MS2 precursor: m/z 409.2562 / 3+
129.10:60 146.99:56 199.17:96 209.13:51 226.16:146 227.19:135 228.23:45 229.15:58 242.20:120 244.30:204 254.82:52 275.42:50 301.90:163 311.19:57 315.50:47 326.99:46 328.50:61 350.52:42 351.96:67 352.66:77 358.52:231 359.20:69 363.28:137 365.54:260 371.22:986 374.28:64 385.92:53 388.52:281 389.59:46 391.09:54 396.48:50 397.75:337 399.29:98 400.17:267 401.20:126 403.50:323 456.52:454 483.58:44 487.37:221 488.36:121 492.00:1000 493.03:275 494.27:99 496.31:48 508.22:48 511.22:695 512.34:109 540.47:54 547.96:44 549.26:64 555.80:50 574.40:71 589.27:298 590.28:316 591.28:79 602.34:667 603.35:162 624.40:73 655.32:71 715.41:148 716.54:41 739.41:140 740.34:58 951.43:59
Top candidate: DKAPVIDVIKK
ID confidence: almost certain, 99%
Mods: none
Chemical formula: C56H100N14O16
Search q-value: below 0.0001
Source protein: Large ribosomal subunit protein uL15 (BEMITA_LOCUS13933, A0A9P0FA00)
Position in protein: 95-105
Organism: Bemisia tabaci
Order not fixed by the main ion series: P4-V5
Fragment ions: y1 at 146.99 | b2-H2O at 226.16 | b2 or y4(2+) at 244.30 | y5(2+) at 301.90 | y6(2+) at 358.52 | y10(3+) at 371.22 | y3 at 388.52 | y3 iso1 at 389.59 | parent-H2O(3+) at 403.50 | y8(2+) at 456.52 | y4 at 487.37 | y9(2+) at 492.00 | b5 at 511.22 | b5 iso1 at 512.34 | b10(2+) at 540.47 | y10(2+) at 555.80 | y5 at 602.34 | y5 iso1 at 603.35 | b6 at 624.40 | y6 at 715.41 | y6 iso1 at 716.54 | b7 at 739.41 | b7 iso1 at 740.34 | b9 at 951.43

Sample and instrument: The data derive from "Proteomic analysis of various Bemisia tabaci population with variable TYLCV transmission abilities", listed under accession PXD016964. The sample derives from Bemisia tabaci. Sample details: material: whole adult insects; medium: cotton seedlings. Protein digestion was performed with trypsin. The spectra were recorded on LTQ Orbitrap Velos. Expect fragment mass errors of up to 0.5 m/z.